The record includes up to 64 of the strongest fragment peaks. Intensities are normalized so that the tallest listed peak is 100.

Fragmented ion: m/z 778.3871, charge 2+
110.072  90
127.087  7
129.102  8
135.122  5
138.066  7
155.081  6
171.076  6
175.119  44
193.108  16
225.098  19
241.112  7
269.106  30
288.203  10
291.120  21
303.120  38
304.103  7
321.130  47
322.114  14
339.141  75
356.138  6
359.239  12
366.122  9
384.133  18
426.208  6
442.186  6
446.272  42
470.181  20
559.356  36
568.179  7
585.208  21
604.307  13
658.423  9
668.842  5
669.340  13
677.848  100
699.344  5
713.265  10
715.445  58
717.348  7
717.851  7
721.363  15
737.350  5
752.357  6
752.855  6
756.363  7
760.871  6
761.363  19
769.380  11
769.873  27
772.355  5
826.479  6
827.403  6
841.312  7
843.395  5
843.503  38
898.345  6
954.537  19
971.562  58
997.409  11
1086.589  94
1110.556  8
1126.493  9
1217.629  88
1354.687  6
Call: NSHMDQQGVISAIR
How sure: very strong
PTMs: none | Molecular formula: C63H106N22O22S | Calculated monoisotopic mass: 1554.7573 Da | Share of listed intensity explained: 81% | Observed mass: 1554.760 Da
Peak assignments:
110.07,H immonium
175.12,y1
225.10,int SH
241.11,int HM-CO
269.11,int HM
288.20,y2
321.13,b3-H2O
322.11,b3-NH3
339.14,b3
356.14,int SHM
359.24,y3
384.13,int HMD
442.19,a4
446.27,y4
470.18,b4
559.36,y5
568.18,b5-NH3
585.21,b5
658.42,y6
668.84,y12-H2O++
669.34,y12-NH3++
677.85,y12++
713.27,b6
715.45,y7
721.36,y13++
769.38,p-H2O++
769.87,p-NH3++
826.48,y8-NH3
843.50,y8
898.35,b8
954.54,y9-NH3
971.56,y9
997.41,b9
1086.59,y10
1217.63,y11
1354.69,y12

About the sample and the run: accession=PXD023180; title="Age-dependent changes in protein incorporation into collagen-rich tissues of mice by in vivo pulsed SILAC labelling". organism=Mus musculus. The proteins were cleaved with trypsin. The data were collected using HCD fragmentation.